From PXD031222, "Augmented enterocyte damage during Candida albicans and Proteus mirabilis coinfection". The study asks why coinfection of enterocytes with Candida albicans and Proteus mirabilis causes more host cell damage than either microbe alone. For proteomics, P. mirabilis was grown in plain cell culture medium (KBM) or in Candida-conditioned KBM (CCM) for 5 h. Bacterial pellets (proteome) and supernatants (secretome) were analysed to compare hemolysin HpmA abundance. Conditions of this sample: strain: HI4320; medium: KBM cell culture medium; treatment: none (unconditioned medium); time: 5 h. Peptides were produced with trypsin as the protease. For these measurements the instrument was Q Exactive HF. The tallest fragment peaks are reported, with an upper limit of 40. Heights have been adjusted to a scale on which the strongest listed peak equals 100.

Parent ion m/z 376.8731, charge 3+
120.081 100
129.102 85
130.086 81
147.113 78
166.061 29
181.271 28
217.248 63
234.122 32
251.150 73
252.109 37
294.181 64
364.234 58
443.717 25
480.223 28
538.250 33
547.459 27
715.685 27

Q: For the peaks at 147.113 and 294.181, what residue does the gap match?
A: The spacing of 147.068 matches phenylalanine (F), whose residue mass is 147.068.

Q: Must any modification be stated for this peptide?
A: Negative.

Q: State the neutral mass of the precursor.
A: 1127.597 Da; that is (m/z − 1.00728) times 3.

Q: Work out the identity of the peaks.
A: 147.113 is y1, 294.181 is y2, 538.250 is y4, 364.234 is b3, 129.102 is y1-H2O, 130.086 is y1-NH3, 251.150 is internal-IH, 252.109 is internal-HN, 480.223 is internal-HNLD, 120.081 is immonium F

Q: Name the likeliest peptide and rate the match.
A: LIHNLDEFK [0.90]; LHINLDEFK [0.05]

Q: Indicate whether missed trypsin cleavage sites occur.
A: No.

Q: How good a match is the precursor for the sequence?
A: Using the theoretical m/z of 376.8731, one obtains an error of 0.0 ppm.

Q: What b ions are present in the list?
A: b3.